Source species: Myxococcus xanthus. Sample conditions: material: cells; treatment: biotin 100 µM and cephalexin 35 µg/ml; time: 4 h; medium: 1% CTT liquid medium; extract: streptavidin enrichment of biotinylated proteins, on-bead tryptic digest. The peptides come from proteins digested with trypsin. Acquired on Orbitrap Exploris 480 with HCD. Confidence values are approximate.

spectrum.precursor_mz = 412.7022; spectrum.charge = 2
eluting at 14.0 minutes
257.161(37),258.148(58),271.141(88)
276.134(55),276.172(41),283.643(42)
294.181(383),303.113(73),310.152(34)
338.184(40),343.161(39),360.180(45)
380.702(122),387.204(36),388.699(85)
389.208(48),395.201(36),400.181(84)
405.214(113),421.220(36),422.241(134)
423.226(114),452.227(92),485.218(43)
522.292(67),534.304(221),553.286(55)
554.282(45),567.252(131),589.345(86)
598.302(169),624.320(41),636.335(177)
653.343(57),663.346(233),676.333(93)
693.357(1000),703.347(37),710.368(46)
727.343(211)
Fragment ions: y2 +FK at 294.181, y3 +E at 423.226, y4 +V at 522.292, y5 +N at 636.335, y6 +G at 693.357, b3 +MGN at 303.113, y2-H2O at 276.172, y3-H2O at 405.214, y6-NH3 at 676.333, internal GNV at 271.141, internal NVE at 343.161, internal GNVE at 400.181
Match: MGNVEFK (0.99)
Molecular formula: C36H57N9O11S
Calculated mass: 823.3898 Da
Bond coverage: 5 of 6
Precursor neutral mass: 823.390 Da